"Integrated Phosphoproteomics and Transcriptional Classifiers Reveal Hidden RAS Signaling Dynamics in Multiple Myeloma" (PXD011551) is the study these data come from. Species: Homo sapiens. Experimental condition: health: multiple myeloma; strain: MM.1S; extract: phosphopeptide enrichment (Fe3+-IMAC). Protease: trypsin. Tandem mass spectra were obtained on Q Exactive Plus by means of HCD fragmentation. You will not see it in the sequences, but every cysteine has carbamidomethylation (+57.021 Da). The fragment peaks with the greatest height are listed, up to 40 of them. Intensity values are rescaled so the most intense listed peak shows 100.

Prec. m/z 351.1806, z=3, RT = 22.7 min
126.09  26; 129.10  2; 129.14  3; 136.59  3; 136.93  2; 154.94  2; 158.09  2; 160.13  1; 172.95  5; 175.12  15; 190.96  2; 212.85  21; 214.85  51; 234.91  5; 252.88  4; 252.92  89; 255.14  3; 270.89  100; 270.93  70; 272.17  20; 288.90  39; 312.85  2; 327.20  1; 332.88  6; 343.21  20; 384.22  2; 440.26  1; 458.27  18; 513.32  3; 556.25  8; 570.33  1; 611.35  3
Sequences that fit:
1) (ac)-M(ox)EVPPPAPR | 90%
Molecular formula: C46H74N12O14S
Theoretical neutral mass: 1050.5168 Da
Share of listed intensity explained: 12%
Backbone bonds with an ion: 4 of 8
Order not fixed by the main ion series: M1-P5
Fragment annotation: 175.12: y1; 272.17: y2; 136.59: y2++; 343.21: y3; 440.26: y4; 158.09: y1-NH3; 255.14: y2-NH3